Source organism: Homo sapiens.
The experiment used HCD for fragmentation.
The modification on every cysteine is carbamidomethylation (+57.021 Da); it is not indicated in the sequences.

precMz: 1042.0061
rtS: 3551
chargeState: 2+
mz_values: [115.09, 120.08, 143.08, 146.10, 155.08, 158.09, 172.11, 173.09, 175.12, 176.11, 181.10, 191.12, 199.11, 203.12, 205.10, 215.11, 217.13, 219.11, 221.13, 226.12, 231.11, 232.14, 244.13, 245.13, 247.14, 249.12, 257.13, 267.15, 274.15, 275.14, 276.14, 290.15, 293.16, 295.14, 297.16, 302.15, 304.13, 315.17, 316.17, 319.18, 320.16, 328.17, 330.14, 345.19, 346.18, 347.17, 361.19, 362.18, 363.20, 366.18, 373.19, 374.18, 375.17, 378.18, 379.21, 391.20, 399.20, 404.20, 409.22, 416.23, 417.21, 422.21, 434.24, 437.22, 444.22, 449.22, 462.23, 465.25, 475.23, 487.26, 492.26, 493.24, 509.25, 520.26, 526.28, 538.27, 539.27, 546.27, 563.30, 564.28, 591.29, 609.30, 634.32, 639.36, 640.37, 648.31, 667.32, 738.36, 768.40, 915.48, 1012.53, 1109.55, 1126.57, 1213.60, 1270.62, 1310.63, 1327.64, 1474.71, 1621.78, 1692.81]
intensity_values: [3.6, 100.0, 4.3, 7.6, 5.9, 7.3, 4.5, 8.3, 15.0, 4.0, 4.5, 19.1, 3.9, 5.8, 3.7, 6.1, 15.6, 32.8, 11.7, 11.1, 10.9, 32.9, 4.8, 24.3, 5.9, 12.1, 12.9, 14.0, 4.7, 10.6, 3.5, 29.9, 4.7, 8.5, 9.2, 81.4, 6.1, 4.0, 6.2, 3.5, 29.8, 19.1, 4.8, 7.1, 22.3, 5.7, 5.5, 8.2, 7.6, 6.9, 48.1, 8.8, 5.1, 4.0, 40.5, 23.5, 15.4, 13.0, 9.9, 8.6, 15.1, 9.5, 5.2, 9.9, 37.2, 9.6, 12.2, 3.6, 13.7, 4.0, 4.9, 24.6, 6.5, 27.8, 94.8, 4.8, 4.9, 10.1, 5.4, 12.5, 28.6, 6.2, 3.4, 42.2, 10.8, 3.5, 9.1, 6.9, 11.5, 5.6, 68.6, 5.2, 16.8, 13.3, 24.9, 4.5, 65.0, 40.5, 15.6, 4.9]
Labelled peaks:
115.09	int AA-CO
120.08	F immonium
143.08	int AA
155.08	b2-H2O
158.09	y1-NH3
173.09	b2
175.12	y1
191.12	int FA-CO
205.10	int FG
215.11	y2-NH3
217.13	int PF-CO
219.11	int FA
221.13	int TF-CO
231.11	int TF-H2O
232.14	y2
245.13	int PF
249.12	int TF
267.15	int FF-CO
290.15	int FAA
295.14	int FF
302.15	b3-H2O
320.16	b3
362.18	y3-NH3
363.20	a4
366.18	int AFF
373.19	b4-H2O
379.21	y3
391.20	b4
434.24	a5
437.22	int FAAF
444.22	b5-H2O
462.23	b5
465.25	int IFFG
487.26	int PFEI
509.25	y4-NH3
526.28	y4
591.29	b6-H2O
609.30	b6
639.36	y5
738.36	b7-H2O
768.40	y6
915.48	y7
1012.53	y8
1109.55	y9-NH3
1126.57	y9
1213.60	y10
1270.62	y11
1310.63	y12-NH3
1327.64	y12
1474.71	y13
1621.78	y14
1692.81	y15
Assignment: ATFAAFFGGSNPFEIFFGR (firm)
Modifications: none
Molecular formula: C102H135N23O25
Matched intensity: 73%
Backbone bonds with an ion: 17 of 18
Species: Homo sapiens
Observed mass: 2081.998 Da
Order not fixed by the main ion series: A1-T2